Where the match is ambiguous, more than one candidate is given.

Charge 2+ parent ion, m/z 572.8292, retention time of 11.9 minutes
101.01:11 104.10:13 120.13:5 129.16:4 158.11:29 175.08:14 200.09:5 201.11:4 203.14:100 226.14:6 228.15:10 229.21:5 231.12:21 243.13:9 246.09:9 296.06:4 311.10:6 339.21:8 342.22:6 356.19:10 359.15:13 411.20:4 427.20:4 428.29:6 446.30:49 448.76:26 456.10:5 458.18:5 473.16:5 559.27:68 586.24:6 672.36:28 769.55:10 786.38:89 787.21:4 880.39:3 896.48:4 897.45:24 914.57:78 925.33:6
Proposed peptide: MVQNLLSLAR
Confidence in the match: secure
Lower-ranked matches: none
Modifications: none
Chemical formula: C49H89N15O14S
Monoisotopic mass: 1143.6434 Da
Precursor error: +0.4 ppm
Bond coverage: 6 of 9
Residues whose order the peaks leave open: M1-V2, Q3-N4, S7-L8
Peak labels:
- a2, 203.14
- y7 or b7, 786.38
- y8, 914.57
- y5, 559.27
- y4, 446.30
- y1-NH3, 158.11
- y6, 672.36
- y8-H2O++, 448.76
- y8-NH3, 897.45
- b2, 231.12
- y1, 175.08
- b3 or y3, 359.15
- y2-H2O, 228.15
- y2, 246.09
- b5, 586.24
- y4-H2O, 428.29
- b4, 473.16
- b4-NH3, 456.10
- y8-H2O, 896.48

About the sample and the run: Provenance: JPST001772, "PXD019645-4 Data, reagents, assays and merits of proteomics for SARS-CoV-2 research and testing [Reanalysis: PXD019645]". Proteolysis: trypsin. Acquisition instrument: Orbitrap Fusion Lumos. Expect fragment mass errors of up to 0.5 m/z.